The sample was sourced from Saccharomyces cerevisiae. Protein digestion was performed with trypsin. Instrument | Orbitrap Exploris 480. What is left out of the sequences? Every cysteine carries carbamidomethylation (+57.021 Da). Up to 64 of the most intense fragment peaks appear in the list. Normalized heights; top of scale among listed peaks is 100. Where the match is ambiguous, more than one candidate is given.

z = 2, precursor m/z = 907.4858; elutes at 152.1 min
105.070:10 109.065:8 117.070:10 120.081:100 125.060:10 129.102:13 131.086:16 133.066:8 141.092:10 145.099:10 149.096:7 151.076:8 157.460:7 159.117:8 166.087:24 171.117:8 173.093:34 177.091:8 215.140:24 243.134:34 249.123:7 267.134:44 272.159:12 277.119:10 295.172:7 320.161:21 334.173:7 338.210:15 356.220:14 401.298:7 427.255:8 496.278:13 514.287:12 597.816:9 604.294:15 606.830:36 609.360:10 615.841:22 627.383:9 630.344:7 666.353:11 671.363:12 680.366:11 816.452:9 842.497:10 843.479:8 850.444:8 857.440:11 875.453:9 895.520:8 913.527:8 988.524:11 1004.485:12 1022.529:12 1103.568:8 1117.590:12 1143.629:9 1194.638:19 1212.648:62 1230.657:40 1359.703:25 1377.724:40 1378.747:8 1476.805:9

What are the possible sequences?
ELLASLKSATESFVATF
ID confidence: confident, 99%

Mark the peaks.
166.087: y(1) +F
267.134: y(2) +T
243.134: b(2) +EL
356.220: b(3) +L
427.255: b(4) +A
514.287: b(5) +S
842.497: b(8) +LKS
913.527: b(9) +A
1143.629: b(11) +TE
1230.657: b(12) +S
1377.724: b(13) +F
1476.805: b(14) +V
249.123: y(2)-18
320.161: y(3)-18
338.210: b(3)-18
496.278: b(5)-18
609.360: b(6)-18
895.520: b(9)-18
1212.648: b(12)-18
606.830: b(12)-18^2
1359.703: b(13)-18
680.366: b(13)-18^2
215.140: a(2)
145.099: internal-AT-28
173.093: internal-AT
272.159: internal-LAS
334.173: internal-SFV
120.081: imm F

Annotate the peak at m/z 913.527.
m/z 913.527 corresponds to b(9), i.e. the first 9 residues (ELLASLKSA), charge 1+.

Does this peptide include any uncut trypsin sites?
1 left uncut: after K7.

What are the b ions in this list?
b2, b3, b4, b5, b8, b9, b11, b12, b13 and b14.

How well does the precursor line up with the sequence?
Computed m/z 907.4827, giving +3.4 ppm error.